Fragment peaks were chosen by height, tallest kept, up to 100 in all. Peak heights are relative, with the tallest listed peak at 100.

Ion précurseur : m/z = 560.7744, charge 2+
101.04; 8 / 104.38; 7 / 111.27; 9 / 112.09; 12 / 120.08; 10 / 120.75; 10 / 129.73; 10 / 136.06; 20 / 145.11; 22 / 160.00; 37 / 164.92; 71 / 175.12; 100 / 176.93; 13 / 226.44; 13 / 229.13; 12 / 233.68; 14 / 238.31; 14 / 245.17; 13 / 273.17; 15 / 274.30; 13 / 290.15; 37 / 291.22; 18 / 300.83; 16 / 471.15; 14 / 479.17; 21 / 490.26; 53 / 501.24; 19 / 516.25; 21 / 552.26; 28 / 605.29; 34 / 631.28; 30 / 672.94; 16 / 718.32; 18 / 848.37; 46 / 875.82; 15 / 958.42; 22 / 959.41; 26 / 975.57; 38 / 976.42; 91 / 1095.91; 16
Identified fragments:
175.12 y1 +R
490.26 y4 +SVE
605.29 y5 +D
848.37 y7 +QD
273.17 b1 +[iTRAQ4plex]-Q
516.25 b3 +QD
631.28 b4 +D
718.32 b5 +S
245.17 a1
552.26 precursor-NH3^2
112.09 imm(R-NH3)
145.11 tag ion
Sequence: [iTRAQ4plex]-QQDDSVER
Conf.: good, 90%
Also possible: none
Modified residues: an iTRAQ 4-plex tag on the N-terminus
Chemical formula: C41[13C]3H73N14[15N]O19
Intensity explained: 39%
Bonds covered: 5 of 7
Source protein: Tyrosine--tRNA ligase, mitochondrial (Yars2, Q8BYL4)
Residues: 304-311
Organism: Mus musculus

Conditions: The specimen is from Mus musculus. Experimental condition: material: sperm; itraq mix: Cmtm4 knockout and wild type. The digesting enzyme was trypsin. The instrument in this experiment was Q Exactive.